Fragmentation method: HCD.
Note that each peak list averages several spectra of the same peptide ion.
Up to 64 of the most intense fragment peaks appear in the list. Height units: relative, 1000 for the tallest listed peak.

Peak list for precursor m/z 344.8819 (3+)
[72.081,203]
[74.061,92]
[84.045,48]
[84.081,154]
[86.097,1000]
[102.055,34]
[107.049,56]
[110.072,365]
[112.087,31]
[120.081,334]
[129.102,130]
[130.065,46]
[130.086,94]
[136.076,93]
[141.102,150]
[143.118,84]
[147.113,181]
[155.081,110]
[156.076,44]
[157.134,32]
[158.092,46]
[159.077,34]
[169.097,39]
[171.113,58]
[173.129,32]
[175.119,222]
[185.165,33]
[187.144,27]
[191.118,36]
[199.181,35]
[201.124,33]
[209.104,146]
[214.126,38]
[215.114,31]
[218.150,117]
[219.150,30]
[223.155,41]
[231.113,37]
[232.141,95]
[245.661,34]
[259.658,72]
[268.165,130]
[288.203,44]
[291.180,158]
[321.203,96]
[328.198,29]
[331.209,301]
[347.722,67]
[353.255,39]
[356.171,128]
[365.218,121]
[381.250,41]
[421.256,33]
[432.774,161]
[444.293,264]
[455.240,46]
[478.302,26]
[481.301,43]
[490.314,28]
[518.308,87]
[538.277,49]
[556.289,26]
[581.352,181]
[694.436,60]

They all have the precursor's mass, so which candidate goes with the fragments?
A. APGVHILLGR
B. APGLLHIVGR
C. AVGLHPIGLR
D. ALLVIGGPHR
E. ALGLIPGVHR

(B)

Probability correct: 99%
Marked peaks: 175.119 y1 | 232.141 y2 | 331.209 y3 | 444.293 y4 | 581.352 y5 | 291.180 y5++ | 694.436 y6 | 347.722 y6++ | 432.774 y8++ | 481.301 y9++ | 321.203 y9+++ | 169.097 b2 | 158.092 y1-NH3 | 214.126 y2-H2O | 215.114 y2-NH3 | 141.102 a2 | 143.118 internal GL-CO | 155.081 internal PG | 171.113 internal GL | 268.165 internal PGL | 381.250 internal PGLL | 421.256 internal GLLH | 518.308 internal PGLLH | 72.081 Imm-V | 86.097 Imm-L/I | 110.072 Imm-H | 112.087 Imm-R-NH3